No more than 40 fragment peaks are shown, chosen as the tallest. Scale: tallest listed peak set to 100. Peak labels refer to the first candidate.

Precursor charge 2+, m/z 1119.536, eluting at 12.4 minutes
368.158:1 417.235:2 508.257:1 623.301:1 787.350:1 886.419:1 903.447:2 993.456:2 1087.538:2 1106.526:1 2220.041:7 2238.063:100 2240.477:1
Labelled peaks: 1106.526 y10+; 903.447 b9+; 787.350 b8-NH3+; 886.419 b9-NH3+
Best hit: QGPTSVAYVEVNNNSM[Oxidation]LNVGK via the M+1 peak [30%]; alternatively QGPTSVAYVEVNN[Deamidated]NSM[Oxidation]LNVGK [10%]; alternatively QGPTSVAYVEVNNN[Deamidated]SM[Oxidation]LNVGK [5%]; alternatively QGPTSVAYVEVNNNSM[Oxidation]LN[Deamidated]VGK [5%]

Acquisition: Peptides were generated by digestion with trypsin. Mass spectrometer: timsTOF Pro. Fragmentation method: CID.